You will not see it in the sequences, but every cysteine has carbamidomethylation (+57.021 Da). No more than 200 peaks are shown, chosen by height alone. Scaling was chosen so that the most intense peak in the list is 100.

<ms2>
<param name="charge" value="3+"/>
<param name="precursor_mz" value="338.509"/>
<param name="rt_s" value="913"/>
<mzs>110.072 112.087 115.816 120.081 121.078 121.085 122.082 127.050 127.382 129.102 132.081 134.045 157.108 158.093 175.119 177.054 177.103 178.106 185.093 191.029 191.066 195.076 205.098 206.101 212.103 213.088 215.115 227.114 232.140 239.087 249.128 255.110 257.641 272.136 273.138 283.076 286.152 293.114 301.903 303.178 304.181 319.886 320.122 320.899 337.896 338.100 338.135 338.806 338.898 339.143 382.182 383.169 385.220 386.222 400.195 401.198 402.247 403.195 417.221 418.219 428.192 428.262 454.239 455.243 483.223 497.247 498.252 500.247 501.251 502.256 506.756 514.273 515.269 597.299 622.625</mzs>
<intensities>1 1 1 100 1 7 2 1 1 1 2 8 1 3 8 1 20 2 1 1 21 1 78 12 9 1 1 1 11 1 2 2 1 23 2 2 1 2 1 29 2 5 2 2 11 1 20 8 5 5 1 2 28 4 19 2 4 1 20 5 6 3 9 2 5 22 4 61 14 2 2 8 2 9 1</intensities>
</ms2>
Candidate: RDLDPNAGR - very strong
Modifications: none
Calculated mass: 1012.5050 Da
Explained intensity: 45%
Order not shown by the fragments: R1-D2
Ion assignments:
ion	m/z
immonium R-NH3	112.087
y1-H2O	157.108
y1-NH3	158.093
y1	175.119
internal-DP-CO	185.093
internal-PN	212.103
internal-DP	213.088
y2-NH3	215.115
y2	232.140
y5-NH3 2+	249.128
b2-NH3	255.110
y5 2+	257.641
b2	272.136
b2 isotope	273.138
y3-NH3	286.152
y3	303.178
y3 isotope	304.181
b3	385.220
b3 isotope	386.222
y4-NH3	400.195
y4-NH3 isotope	401.198
y4	417.221
b4-NH3	483.223
y5-NH3	497.247
y5-NH3 isotope	498.252
b4	500.247
b4 isotope	501.251
b4 2nd isotope	502.256
y5	514.273
b5	597.299

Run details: The biological material was derived from Homo sapiens. Proteins were cut into peptides with trypsin. Fragmented using HCD.